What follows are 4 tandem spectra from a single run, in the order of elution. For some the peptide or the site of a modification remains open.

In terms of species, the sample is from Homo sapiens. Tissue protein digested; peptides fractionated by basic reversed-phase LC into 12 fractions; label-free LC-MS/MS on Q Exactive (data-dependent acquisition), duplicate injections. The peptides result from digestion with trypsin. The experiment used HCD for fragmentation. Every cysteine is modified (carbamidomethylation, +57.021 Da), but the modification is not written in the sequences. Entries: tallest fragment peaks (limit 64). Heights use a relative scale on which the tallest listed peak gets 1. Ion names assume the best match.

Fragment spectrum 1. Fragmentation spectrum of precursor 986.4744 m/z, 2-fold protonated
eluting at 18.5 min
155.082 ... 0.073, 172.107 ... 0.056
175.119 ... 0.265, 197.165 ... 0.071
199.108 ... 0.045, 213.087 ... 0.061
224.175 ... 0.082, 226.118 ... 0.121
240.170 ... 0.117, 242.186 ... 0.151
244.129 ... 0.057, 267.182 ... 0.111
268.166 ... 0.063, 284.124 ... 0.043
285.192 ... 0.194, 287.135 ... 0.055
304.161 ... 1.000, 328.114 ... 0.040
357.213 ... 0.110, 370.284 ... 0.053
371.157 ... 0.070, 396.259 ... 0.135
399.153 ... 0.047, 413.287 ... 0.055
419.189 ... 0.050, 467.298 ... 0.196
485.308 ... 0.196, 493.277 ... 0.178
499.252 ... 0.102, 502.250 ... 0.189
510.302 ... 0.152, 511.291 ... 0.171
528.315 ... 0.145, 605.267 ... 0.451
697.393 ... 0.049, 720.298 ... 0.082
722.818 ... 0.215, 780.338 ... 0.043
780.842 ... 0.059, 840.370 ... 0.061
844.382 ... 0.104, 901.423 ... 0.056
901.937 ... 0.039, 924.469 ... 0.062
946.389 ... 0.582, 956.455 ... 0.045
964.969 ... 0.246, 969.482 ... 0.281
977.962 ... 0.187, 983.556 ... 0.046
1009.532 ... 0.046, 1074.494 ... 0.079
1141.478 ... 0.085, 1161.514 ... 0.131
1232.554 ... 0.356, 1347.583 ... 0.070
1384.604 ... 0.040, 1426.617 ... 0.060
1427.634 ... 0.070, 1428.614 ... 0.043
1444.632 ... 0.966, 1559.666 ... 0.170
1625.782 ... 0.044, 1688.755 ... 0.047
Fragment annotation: 175.119 = y1 +R | 304.161 = y2 +E | 419.189 = y3 +D | 605.267 = y4 +W | 720.298 = y5 +D | 946.389 = y7 +PE | 1074.494 = y8 +K | 1161.514 = y9 +S | 1232.554 = y10 +A | 1347.583 = y11 +D | 1444.632 = y12 +P | 722.818 = y12^2+ | 1559.666 = y13 +D | 780.338 = y13^2+ | 844.382 = y14^2+ +K | 172.107 = b1 +[Carbamyl]-K | 285.192 = b2 +I | 413.287 = b3 +K | 528.315 = b4 +D | 287.135 = y2-NH3 | 1426.617 = y12-H2O | 267.182 = b2-H2O | 268.166 = b2-NH3 | 396.259 = b3-NH3 | 510.302 = b4-H2O | 511.291 = b4-NH3 | 1009.532 = b9-NH3 | 977.962 = precursor-NH3^2+ | 213.087 = int DP | 242.186 = int IK | 244.129 = int KD | 284.124 = int PDA | 328.114 = int DPD | 357.213 = int IKD | 371.157 = int PDAS | 399.153 = int DPDA | 499.252 = int PDASK | 780.842 = y13^2+ isotope
Best hit: [Carbamyl]-KIKDPDASKPEDWDER
Estimated probability: 0.99
Precursor mass error: +0.4 ppm | Bond coverage: 14 of 15 | Protein's organism: Homo sapiens

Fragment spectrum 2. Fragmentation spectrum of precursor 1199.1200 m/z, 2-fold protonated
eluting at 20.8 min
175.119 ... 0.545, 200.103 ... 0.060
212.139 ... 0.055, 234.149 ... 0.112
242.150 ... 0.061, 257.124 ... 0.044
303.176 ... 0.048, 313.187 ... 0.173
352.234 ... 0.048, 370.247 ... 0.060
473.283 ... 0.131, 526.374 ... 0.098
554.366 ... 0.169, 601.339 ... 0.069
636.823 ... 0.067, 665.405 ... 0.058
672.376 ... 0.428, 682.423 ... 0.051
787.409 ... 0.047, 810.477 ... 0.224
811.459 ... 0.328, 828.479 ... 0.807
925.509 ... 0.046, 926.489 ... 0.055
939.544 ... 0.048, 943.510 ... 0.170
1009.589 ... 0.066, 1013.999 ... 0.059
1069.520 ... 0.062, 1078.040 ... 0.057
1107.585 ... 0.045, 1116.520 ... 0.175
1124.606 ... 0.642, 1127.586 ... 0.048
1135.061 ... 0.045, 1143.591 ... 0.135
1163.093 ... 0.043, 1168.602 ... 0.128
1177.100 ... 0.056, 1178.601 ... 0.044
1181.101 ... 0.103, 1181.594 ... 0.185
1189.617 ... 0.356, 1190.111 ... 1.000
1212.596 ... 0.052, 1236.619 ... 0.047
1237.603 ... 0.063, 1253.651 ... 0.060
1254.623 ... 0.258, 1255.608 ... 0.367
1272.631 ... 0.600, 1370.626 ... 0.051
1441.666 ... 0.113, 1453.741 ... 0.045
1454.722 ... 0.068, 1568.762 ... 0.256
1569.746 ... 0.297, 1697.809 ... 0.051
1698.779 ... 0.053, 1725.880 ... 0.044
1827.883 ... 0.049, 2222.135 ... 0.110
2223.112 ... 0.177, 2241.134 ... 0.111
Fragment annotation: 175.119 = y1 +R | 303.176 = y2 +Q | 473.283 = y4 +GL | 601.339 = y5 +Q | 672.376 = y6 +A | 828.479 = y7 +R | 943.510 = y8 +D | 1143.591 = y10 +AE | 1272.631 = y11 +E | 636.823 = y11^2+ | 1013.999 = y18^2+ | 1078.040 = y19^2+ +Q | 370.247 = b3 +KIQ | 554.366 = b5 +AL | 682.423 = b6 +Q | 810.477 = b7 +Q | 1009.589 = b9 +QA | 1124.606 = b10 +D | 1253.651 = b11 +E | 1453.741 = b13 +AE | 1568.762 = b14 +D | 2222.135 = b20 | 811.459 = y7-NH3 | 925.509 = y8-H2O | 926.489 = y8-NH3 | 1254.623 = y11-H2O | 1255.608 = y11-NH3 | 1370.626 = y12-NH3 | 1441.666 = y13-NH3 | 1569.746 = y14-NH3 | 1697.809 = y15-NH3 | 1069.520 = y19-NH3^2+ | 352.234 = b3-H2O | 665.405 = b6-NH3 | 1107.585 = b10-NH3 | 1236.619 = b11-NH3 | 526.374 = a5 | 1189.617 = precursor-H2O^2+ | 1190.111 = precursor-NH3^2+ | 200.103 = int QA | 242.150 = int IQ | 257.124 = int QQ | 313.187 = int IQA
Best hit: KIQALQQQADEAEDRAQGLQR as its M+1 isotope
Estimated probability: 0.90
Bond coverage: 15 of 20 | Protein's organism: Homo sapiens

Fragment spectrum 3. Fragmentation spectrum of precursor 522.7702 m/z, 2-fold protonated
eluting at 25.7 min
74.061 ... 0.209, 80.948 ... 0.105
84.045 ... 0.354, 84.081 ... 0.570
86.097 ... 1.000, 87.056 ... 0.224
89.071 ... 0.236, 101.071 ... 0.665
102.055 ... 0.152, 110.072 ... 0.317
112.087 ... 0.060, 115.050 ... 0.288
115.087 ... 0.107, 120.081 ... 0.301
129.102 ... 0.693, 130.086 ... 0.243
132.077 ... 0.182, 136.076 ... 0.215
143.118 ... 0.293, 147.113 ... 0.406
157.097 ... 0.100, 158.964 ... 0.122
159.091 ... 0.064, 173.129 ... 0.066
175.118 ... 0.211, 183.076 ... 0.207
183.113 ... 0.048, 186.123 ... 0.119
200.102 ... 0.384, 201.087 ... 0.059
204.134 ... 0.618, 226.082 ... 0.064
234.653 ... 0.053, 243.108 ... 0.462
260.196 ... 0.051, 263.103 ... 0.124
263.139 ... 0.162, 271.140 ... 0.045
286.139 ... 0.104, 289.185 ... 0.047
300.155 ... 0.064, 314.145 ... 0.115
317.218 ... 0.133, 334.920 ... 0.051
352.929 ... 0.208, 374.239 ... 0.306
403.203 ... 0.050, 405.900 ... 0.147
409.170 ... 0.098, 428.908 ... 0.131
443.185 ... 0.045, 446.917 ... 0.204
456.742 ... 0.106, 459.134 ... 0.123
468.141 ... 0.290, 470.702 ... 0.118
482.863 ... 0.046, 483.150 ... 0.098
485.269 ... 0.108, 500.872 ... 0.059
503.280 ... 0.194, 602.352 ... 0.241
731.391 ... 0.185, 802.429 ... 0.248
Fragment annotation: 147.113 = y1 +K | 204.134 = y2 +G | 317.218 = y3 +L | 374.239 = y4 +G | 503.280 = y5 +E | 602.352 = y6 +V | 731.391 = y7 +E | 802.429 = y8 +A | 115.050 = b1 +[Carbamyl]-A | 243.108 = b2 +Q | 314.145 = b3 +A | 443.185 = b4 +E | 129.102 = y1-H2O | 130.086 = y1-NH3 | 186.123 = y2-H2O | 485.269 = y5-H2O | 456.742 = y9-H2O^2+ | 226.082 = b2-NH3 | 87.056 = a1 | 286.139 = int VEG | 300.155 = int AEV | 84.045 = imm E-H2O | 84.081 = imm K-NH3 | 86.097 = imm L/I | 101.071 = imm Q | 102.055 = imm E
Best hit: [Carbamyl]-AQAEVEGLGK
Estimated probability: 0.99
Precursor mass error: +1.1 ppm | Bond coverage: 9 of 9 | Protein's organism: Homo sapiens

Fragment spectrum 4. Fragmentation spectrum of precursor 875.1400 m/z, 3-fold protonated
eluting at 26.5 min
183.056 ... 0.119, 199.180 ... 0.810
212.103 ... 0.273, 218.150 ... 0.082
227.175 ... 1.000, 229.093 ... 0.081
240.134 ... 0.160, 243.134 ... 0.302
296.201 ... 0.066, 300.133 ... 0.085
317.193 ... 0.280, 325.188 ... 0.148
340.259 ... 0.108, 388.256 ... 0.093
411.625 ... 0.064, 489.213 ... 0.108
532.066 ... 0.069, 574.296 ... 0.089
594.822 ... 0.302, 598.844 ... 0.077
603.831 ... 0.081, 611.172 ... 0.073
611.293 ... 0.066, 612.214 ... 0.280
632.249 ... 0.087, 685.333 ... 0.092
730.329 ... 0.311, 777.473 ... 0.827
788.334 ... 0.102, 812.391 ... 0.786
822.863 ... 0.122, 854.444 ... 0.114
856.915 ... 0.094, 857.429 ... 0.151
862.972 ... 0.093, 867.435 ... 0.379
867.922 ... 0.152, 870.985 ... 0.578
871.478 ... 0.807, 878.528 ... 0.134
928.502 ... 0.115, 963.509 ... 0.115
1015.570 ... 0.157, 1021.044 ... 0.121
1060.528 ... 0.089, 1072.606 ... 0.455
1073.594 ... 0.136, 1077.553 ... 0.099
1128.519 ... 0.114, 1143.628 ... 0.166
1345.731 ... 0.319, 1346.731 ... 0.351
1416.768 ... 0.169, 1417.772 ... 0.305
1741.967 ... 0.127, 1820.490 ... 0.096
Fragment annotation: 317.193 = y3 +AAR | 777.473 = y7 | 878.528 = y8 +T | 1015.570 = y9 +H | 1072.606 = y10 +G | 1143.628 = y11 +A | 1345.731 = y13 +TT | 1416.768 = y14 +A | 870.985 = y17^2+ +PNL | 963.509 = y19^2+ +AN | 1077.553 = y21^2+ +NN | 227.175 = b2 +LL | 340.259 = b3 +L | 199.180 = a2 | 212.103 = int NP | 229.093 = int NN | 243.134 = int LE | 325.188 = int PNL | 1346.731 = y13 isotope | 1417.772 = y14 isotope
Best hit: LLLENNANPNLATTAGHTPLHIAAR as its M+1 isotope
Estimated probability: 0.50
Not ruled out: LLLENN[Deamidated]ANPNLATTAGHTPLHIAAR 0.15; LLLENNAN[Deamidated]PNLATTAGHTPLHIAAR 0.15; LLLENNANPN[Deamidated]LATTAGHTPLHIAAR 0.05
Protein's organism: Homo sapiens